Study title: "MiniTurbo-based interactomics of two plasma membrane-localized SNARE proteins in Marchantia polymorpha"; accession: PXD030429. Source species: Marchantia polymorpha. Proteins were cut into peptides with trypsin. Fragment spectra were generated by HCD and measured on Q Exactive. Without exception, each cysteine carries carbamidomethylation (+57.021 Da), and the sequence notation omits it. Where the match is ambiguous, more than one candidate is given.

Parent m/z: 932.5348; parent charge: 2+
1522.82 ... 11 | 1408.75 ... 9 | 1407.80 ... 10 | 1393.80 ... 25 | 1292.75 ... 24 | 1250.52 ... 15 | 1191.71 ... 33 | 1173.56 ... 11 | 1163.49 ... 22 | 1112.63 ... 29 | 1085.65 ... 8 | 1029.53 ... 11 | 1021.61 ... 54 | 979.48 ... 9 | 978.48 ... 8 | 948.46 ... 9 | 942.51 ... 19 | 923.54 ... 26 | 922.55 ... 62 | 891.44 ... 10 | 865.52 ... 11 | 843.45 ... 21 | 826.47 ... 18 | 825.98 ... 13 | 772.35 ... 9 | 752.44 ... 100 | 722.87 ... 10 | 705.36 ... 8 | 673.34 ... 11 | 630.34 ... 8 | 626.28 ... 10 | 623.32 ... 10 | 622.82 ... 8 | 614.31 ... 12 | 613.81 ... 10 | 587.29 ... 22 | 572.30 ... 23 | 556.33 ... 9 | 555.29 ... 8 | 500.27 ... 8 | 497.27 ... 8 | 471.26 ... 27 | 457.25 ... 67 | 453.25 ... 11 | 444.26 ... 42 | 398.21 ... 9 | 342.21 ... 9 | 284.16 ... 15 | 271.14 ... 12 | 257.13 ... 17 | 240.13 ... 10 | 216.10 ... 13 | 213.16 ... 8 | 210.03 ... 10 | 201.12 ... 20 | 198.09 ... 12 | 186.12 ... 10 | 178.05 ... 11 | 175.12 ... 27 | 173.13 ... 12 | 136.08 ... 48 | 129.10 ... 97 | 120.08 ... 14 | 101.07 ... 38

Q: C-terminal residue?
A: R, that is, arginine.

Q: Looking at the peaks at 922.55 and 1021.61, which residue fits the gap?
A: The peaks are 99.06 apart, matching valine (V) with residue mass 99.07.

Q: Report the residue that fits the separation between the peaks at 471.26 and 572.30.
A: They sit 101.04 apart, and that matches threonine (T) (residue mass 101.05).

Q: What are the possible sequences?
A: GGVKETTGIVGLPVVPNAR (firm)

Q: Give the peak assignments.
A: 175.12 = y1 | 457.25 = y4 | 556.33 = y5 | 752.44 = y7 | 865.52 = y8 | 922.55 = y9 | 1021.61 = y10 | 1191.71 = y12 | 1292.75 = y13 | 1393.80 = y14 | 825.98 = y16++ | 342.21 = b4 | 471.26 = b5 | 572.30 = b6 | 673.34 = b7 | 843.45 = b9 | 942.51 = b10 | 500.27 = b11++ | 1112.63 = b12 | 1407.80 = b15 | 453.25 = b5-H2O | 186.12 = a3 | 923.54 = prec-H2O++ | 213.16 = internal IV

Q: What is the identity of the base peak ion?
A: The peak at m/z 752.44 belongs to y7, i.e. the last 7 residues (PVVPNAR), charge 1+.